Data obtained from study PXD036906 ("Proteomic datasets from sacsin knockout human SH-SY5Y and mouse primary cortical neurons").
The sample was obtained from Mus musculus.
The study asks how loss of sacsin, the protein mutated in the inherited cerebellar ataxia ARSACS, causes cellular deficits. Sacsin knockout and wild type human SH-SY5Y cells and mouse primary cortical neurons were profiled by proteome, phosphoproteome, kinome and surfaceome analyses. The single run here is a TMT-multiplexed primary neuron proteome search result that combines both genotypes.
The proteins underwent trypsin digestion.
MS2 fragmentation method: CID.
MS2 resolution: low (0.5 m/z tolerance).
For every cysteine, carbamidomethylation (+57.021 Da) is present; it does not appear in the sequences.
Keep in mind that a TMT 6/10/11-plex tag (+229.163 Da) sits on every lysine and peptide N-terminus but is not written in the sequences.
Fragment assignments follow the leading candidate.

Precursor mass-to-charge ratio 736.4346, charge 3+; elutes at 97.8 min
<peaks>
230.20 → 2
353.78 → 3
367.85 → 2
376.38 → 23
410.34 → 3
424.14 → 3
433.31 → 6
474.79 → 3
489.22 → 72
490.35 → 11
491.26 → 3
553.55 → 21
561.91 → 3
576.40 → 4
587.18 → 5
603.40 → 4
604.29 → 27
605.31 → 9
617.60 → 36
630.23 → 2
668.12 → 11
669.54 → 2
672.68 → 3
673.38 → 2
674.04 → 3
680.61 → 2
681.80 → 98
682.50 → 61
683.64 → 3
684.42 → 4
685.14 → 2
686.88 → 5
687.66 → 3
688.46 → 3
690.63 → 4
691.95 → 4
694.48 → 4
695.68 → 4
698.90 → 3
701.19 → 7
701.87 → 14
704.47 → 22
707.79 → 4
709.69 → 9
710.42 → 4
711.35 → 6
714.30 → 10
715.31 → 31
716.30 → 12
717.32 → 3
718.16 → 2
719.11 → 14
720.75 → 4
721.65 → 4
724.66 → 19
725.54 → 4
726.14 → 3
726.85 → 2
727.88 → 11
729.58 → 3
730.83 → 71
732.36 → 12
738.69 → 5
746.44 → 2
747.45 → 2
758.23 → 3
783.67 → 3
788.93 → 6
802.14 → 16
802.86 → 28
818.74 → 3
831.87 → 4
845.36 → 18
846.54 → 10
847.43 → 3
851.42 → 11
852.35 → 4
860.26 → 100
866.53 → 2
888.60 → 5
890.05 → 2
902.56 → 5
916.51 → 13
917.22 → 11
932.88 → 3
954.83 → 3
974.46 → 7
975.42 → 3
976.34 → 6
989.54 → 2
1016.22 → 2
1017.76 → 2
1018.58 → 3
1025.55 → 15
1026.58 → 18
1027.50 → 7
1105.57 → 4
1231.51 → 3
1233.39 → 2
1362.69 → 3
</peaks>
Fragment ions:
376.38	y1 +K
489.22	y2 +L
604.29	y3 +D
732.36	y4 +Q
845.36	y5 +I
974.46	y6 +E
1231.51	y8 +EQ
1105.57	b5
553.55	b5^2+
617.60	b6^2+ +Q
1362.69	b7 +E
681.80	b7^2+
802.86	b9^2+ +IQ
860.26	b10^2+ +D
916.51	b11^2+ +L
714.30	y4-H2O
715.31	y4-NH3
851.42	b10-NH3^2+ or b10-H2O^2+
490.35	y2 13C
605.31	y3 13C
716.30	y4-NH3 13C
846.54	y5 13C
975.42	y6 13C
Top candidate: KFLEEQEIQDLK
Certainty: 99%
Runners-up: none found
Modifications: only the fixed ones
Chemical formula: C92[13C]12H170N19[15N]3O29
Calculated mass: 2206.2818 Da
Error: +0.1 ppm
Share of listed intensity explained: 52%
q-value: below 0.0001